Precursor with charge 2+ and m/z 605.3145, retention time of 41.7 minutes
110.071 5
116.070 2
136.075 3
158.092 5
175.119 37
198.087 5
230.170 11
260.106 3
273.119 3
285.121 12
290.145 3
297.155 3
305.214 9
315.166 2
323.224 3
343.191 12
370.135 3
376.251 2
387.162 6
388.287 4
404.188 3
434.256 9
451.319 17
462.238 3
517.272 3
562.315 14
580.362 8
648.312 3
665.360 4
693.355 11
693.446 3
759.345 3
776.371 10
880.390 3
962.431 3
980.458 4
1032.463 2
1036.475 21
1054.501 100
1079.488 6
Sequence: [TMTpro]-EQMINDR
Probability correct: 0.99
Mods: a TMTpro tag on the N-terminus; Chemical formula: C43[13C]7H85N13[15N]2O17S; Error: +0.0 ppm; Explained intensity: 34%; Source protein: Anaphase-promoting complex subunit CDC26 (Cdc26, Q99JP4); Location: 58-64; Observed mass: 1208.614 Da
Labelled peaks:
mz,ion
175.12,y1
290.15,y2
404.19,y3
517.27,y4
648.31,y5
776.37,y6
434.26,b1
562.32,b2
693.36,b3
158.09,y1-NH3
273.12,y2-NH3
387.16,y3-NH3
759.35,y6-NH3
665.36,a3
305.21,intact tag

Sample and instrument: Taxon: Mus musculus. Sample details: material: chondrocytes; extract: total protein (unenriched); fraction: 02. The protease used was trypsin. The mass spectrometer used for acquisition was Orbitrap Fusion Lumos.